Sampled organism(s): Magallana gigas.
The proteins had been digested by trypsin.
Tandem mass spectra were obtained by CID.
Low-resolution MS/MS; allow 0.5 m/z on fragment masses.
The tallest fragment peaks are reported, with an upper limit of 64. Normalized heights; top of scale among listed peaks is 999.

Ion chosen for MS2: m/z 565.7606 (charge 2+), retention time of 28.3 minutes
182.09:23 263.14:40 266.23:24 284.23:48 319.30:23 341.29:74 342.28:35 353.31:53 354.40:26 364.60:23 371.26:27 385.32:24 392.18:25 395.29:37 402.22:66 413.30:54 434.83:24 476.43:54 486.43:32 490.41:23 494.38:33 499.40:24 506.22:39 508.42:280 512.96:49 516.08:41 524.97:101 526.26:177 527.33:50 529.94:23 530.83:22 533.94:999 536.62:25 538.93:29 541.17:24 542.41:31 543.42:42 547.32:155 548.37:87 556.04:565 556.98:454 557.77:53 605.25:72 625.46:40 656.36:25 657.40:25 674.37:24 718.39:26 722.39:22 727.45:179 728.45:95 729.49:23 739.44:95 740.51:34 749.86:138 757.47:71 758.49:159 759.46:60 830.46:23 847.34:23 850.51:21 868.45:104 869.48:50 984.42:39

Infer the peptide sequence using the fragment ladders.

The neutral mass is 1129.507 Da for the 2+ precursor at m/z 565.7606.

The y series is read from the C-terminus and starts from water plus a proton (19.018):
y2 284.23: +265.21 = a mass that would fit H + K/Q
y3 413.30: +129.07 = E
y4 526.26: +112.96 = L/I
y5 625.46: +99.20 = V
y6 739.44: +113.98 = N
y7 868.45: +129.01 = E
Gap between the last y ion and the whole peptide (MH+): 262.06 = a mass that would fit D + F, or D + M(+15.99), or M + M, or V + Y

b-ion ladder, read starting at the N-terminus, from a single proton (1.007):
b2 263.14: +262.13 = a mass that would fit D + F, or D + M(+15.99), or M + M, or V + Y
b3 392.18: +129.04 = E
b4 506.22: +114.04 = N
b5 605.25: +99.03 = V
b6 718.39: +113.14 = L/I
b7 847.34: +128.95 = E
b8 984.42: +137.08 = H
The whole peptide (MH+ - H2O) lies 128.08 above the last b ion, matching K/Q

Result: [gap 262.13]ENVLEH(K/Q), incomplete where a mass is shown. L = Leu or Ile.

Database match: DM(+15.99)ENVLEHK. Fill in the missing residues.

DM(+15.99) accounts for the 262.13 gap (calc. 262.062).
Whole peptide: calculated 1129.507 Da, measured 1129.507.

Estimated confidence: very strong
Fragment annotation: {"263.14": "b_2", "266.23": "y_2-H2O", "284.23": "y_2", "392.18": "b_3", "395.29": "y_3-H2O", "413.30": "y_3", "506.22": "b_4", "508.42": "y_8(2+)", "526.26": "y_4", "527.33": "y_4 iso1", "605.25": "b_5", "625.46": "y_5", "718.39": "b_6", "722.39": "y_6-NH3", "739.44": "y_6", "740.51": "y_6 iso1", "847.34": "b_7", "850.51": "y_7-H2O", "868.45": "y_7", "869.48": "y_7 iso1", "984.42": "b_8"}